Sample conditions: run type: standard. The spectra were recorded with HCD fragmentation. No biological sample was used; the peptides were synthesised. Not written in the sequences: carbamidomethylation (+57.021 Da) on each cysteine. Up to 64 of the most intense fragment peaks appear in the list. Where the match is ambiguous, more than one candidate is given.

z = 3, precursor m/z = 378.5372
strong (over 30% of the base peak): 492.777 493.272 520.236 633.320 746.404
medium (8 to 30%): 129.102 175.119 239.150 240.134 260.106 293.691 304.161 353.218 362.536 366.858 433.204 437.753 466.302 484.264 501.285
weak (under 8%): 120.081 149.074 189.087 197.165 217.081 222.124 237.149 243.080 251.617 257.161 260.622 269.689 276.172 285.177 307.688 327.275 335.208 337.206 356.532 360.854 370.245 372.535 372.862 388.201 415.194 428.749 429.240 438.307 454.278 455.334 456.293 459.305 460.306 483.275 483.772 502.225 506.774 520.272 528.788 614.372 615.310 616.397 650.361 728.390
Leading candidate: MQKLLSEER
Probability correct: 0.99
Chemical formula: C47H84N14O16S; Share of listed intensity explained: 69%; Cleavages seen: 7 of 8; Precursor neutral mass: 1132.590 Da; Residues the ladder does not order: M1-Q2
Ion assignments:
175.119 y1
189.087 int. SE-CO
217.081 int. SE
243.080 b2-NH3
251.617 y4-H2O^2
257.161 int. QK
260.106 b2
260.622 y4^2
304.161 y2
307.688 b5^2
370.245 int. QKL
372.535 precursor-H2O^3
372.862 precursor-NH3^3
388.201 b3
415.194 y3-H2O
428.749 y7-H2O^2
429.240 y7-NH3^2
433.204 y3
437.753 y7^2
483.275 b4-H2O
492.777 y8-H2O^2
493.272 y8-NH3^2
501.285 b4
502.225 y4-H2O
520.236 y4
614.372 b5
615.310 y5-H2O
633.320 y5
728.390 y6-H2O
746.404 y6